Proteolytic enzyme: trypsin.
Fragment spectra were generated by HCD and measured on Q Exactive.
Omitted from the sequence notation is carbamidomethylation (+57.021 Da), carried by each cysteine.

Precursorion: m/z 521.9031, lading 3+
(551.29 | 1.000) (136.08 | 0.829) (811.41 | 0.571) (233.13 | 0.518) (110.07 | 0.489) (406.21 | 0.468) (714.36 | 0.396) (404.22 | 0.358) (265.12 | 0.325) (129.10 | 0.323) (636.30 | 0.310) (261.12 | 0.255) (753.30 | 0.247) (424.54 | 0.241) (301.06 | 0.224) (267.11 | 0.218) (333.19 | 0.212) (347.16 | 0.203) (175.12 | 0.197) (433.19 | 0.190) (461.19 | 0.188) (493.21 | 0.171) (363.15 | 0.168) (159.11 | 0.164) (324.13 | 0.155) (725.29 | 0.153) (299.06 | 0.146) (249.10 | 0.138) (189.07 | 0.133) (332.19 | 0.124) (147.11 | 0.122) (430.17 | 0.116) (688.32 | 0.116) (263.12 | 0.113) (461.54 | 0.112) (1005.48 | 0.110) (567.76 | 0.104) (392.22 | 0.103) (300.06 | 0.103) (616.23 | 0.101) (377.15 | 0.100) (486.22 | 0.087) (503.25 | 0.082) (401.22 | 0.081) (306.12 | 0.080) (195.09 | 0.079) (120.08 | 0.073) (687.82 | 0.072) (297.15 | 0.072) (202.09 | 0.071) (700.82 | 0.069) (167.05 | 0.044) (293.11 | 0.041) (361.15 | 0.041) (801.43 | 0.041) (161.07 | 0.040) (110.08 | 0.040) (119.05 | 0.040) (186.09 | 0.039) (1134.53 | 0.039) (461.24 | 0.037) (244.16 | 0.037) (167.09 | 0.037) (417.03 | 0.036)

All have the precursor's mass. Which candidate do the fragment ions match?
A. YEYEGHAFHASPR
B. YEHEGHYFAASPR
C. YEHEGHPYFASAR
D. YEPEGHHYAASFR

The answer is C, YEHEGHPYFASAR.

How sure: 99%
Peak assignments: y(5)+ at 551.29, immonium Y at 136.08, y(7)+ at 811.41, internal PY-CO at 233.13, immonium H at 110.07, y(7)++ at 406.21, y(6)+ at 714.36, y(4)+ at 404.22, a(2)+ at 265.12, y(11)++ at 636.30, internal PY at 261.12, b(6)+ at 753.30, y(11)+++ at 424.54, internal EH at 267.11, y(3)+ at 333.19, y(1)+ at 175.12, internal HEGH at 461.19, internal HEG at 324.13, a(6)+ at 725.29, internal EH-H2O at 249.10, b(3)+ at 430.17, y(9)+ at 1005.48, y(10)++ at 567.76, b(5)+ at 616.23, b(6)++ at 377.15, y(9)++ at 503.25, internal HEG-H2O at 306.12, internal GH at 195.09, immonium F at 120.08, y(12)++ at 700.82, b(2)+ at 293.11, y(10)+ at 1134.53, internal GH-CO at 167.09